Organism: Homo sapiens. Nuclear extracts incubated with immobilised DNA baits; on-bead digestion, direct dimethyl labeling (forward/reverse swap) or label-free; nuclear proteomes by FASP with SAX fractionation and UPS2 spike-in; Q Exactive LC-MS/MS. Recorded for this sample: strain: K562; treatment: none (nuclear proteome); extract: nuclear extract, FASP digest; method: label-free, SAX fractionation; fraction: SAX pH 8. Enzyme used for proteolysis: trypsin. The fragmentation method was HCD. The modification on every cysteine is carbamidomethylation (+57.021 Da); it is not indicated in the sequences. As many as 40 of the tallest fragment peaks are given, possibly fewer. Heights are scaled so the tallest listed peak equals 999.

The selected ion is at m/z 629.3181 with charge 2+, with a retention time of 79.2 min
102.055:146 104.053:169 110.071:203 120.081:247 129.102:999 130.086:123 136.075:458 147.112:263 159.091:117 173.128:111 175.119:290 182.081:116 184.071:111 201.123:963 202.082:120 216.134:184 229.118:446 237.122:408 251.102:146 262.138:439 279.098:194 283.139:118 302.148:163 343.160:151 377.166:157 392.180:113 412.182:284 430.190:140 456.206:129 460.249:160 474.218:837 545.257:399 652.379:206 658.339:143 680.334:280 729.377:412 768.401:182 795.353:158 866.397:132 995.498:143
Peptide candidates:
- DINSVAIAPN(deam)DK (secure, 99%)
Elemental formula: C53H88N14O21
Mass error: -2.5 ppm
Bond coverage: 10 of 11
Organism: Homo sapiens
Observed mass: 1256.622 Da
Order not fixed by the main ion series: D1-I2
Assigned peaks: y1-H2O = 129.102; y1-NH3 = 130.086; y1 = 147.112; internal NS-H2O = 184.071; a2 = 201.123; internal NS = 202.082; b2 = 229.118; y2 = 262.138; b3 = 343.160; y3 = 377.166; b4-H2O = 412.182; b4 = 430.190; y4-H2O = 456.206; y4 = 474.218; y5 = 545.257; y6 = 658.339; y7 = 729.377